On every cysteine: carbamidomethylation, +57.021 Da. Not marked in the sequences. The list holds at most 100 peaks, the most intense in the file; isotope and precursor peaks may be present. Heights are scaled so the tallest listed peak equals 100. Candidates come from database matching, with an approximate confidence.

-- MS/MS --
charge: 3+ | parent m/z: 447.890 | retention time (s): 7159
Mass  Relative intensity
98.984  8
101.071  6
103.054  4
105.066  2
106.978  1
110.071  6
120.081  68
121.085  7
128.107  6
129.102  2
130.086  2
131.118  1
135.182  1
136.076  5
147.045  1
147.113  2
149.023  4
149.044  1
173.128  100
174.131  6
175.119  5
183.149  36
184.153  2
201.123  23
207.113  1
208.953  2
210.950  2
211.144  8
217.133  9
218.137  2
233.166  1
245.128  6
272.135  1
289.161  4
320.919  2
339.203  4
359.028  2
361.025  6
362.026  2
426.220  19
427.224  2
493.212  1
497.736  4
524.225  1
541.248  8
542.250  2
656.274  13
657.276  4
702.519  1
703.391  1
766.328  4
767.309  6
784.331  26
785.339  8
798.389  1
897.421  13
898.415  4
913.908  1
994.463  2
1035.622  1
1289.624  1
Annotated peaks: 101.071: immonium Q, 110.071: immonium H, 120.081: immonium F, 121.085: immonium F 13C, 173.128: a2, 174.131: a2 13C, 175.119: y1, 183.149: int(PI-CO), 184.153: int(PI-CO) 13C, 201.123: b2, 211.144: int(PI), 217.133: int(FP-CO), 218.137: int(FP-CO) 13C, 245.128: int(FP), 272.135: y2-NH3, 289.161: y2, 339.203: int(PIQ), 426.220: y3, 427.224: y3 13C, 497.736: y8^2, 524.225: y4-NH3, 541.248: y4, 542.250: y4 13C, 656.274: y5, 657.276: y5 13C, 766.328: y6-H2O, 767.309: y6-NH3, 784.331: y6, 785.339: y6 13C, 897.421: y7, 994.463: y8
Best hit: SIFPIQDDHNR
Est. probability: 0.99
Not ruled out: nothing close
Calculated monoisotopic mass: 1340.6473 Da | Bonds covered: 9 of 10 | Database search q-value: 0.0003 | Protein match: Multifunctional fusion protein (rpoB, A0A387K4T1) | Taxon: Helicobacter pylori | Residues the ladder does not order: S1-I2

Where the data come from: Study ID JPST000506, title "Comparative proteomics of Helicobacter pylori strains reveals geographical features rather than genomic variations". Sample details: organism: Helicobacter pylori. Protease for the digest: trypsin.